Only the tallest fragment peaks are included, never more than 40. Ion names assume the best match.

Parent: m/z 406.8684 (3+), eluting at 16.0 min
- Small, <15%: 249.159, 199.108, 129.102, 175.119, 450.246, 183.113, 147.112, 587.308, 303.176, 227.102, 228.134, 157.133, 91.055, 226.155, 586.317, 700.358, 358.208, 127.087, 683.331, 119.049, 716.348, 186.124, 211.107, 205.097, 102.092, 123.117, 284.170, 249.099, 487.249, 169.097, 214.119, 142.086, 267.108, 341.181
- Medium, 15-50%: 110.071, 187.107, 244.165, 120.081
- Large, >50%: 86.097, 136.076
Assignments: [(175.12, "y1"), (303.18, "y3"), (450.25, "y4"), (587.31, "y5"), (716.35, "y6"), (249.16, "a2"), (199.11, "PE-CO internal"), (227.10, "PE internal"), (249.10, "EH-H2O internal"), (267.11, "EH internal"), (86.10, "L/I immonium"), (110.07, "H immonium"), (120.08, "F immonium"), (136.08, "Y immonium")]
Sequence: YLPEEHFAGR [99%]
Mods: none; Chemical formula: C56H79N15O16; Precursor mass error: +0.4 ppm; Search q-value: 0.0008; Neutral mass: 1217.583 Da
Likely also present: LNVENPK/2 at m/z 407.23, with y1 147.11, b2 228.13, y2 244.17, y3 358.21, y4 487.25, y5 586.32, y6 700.36

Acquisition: Protein cleavage by trypsin. Fragment ions were generated by HCD.